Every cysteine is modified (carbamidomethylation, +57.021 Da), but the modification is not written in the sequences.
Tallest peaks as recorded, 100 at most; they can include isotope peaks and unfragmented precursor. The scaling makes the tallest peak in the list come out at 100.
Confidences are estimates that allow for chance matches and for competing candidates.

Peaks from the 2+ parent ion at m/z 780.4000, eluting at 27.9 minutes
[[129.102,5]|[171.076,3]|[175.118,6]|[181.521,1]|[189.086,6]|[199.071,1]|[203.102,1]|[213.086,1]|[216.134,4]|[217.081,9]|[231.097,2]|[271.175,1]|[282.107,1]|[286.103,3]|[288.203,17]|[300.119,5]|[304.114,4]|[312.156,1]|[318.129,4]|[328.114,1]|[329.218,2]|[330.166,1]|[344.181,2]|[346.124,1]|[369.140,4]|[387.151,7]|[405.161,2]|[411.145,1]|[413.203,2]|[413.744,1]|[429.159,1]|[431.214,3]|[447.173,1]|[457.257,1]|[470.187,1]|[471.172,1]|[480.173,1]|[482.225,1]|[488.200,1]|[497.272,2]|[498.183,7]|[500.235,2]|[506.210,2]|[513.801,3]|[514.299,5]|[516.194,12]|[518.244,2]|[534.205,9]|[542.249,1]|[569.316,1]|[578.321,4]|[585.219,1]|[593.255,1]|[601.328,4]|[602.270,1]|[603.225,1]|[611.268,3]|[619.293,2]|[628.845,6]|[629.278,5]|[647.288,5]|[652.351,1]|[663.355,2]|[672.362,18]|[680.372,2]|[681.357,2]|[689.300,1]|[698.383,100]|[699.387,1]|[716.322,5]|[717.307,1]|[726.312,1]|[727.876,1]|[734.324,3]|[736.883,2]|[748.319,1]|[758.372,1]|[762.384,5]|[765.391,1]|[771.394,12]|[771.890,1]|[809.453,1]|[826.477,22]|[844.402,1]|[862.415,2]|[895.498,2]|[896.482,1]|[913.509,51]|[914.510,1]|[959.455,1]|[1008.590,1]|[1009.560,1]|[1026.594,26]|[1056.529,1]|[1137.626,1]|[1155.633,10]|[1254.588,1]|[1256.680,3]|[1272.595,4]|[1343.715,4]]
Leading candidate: SESTELSKPSPEIR
Estimated probability: 99%
Alternative assignments: none
Modifications: none; Elemental formula: C65H110N18O26; Monoisotopic mass: 1558.7839 Da; Precursor mass error: +1.0 ppm; Explained intensity: 87%; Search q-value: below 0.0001; Taxon: Pisum sativum
Explained peaks:
175.12  y1
189.09  a2
199.07  b2-H2O
203.10  internal TE-CO
213.09  internal TE-H2O
216.13  internal SK
217.08  b2
231.10  internal TE
271.18  y2-NH3
286.10  b3-H2O
288.20  y2
300.12  internal EST-H2O
304.11  b3
312.16  internal ELS-H2O
318.13  internal EST
329.22  internal LSK
330.17  internal ELS
344.18  internal TEL
387.15  b4-H2O
405.16  b4
413.74  y7++
431.21  internal STEL
447.17  internal ESTE
457.26  y8++
497.27  y4-NH3
506.21  a5
513.80  y9++
514.30  y4
516.19  b5-H2O
534.21  b5
569.32  y10-H2O++
578.32  y10++
601.33  y5
619.29  a6
628.85  y11++
629.28  b6-H2O
647.29  b6
663.36  y12-H2O++
672.36  y12++
680.37  y6-H2O
681.36  y6-NH3
698.38  y6
699.39  y6 isotope
727.88  y13-H2O++
734.32  b7
736.88  y13++
771.39  prec-H2O++
771.89  prec-H2O++ isotope
809.45  y7-NH3
826.48  y7
844.40  b8-H2O
862.42  b8
895.50  y8-H2O
896.48  y8-NH3
913.51  y8
914.51  y8 isotope
1008.59  y9-H2O
1009.56  y9-NH3
1026.59  y9
1137.63  y10-H2O
1155.63  y10
1254.59  b12-H2O
1256.68  y11
1272.60  b12
1343.72  y12

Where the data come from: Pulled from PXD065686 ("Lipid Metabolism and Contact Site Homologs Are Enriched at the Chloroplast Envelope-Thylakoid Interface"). This one is from Lathyrus oleraceus. The sample: material: chloroplast membrane fraction; extract: sucrose gradient membrane fraction, in-gel tryptic digest. Digested with trypsin. Note that the instrument was Orbitrap Eclipse.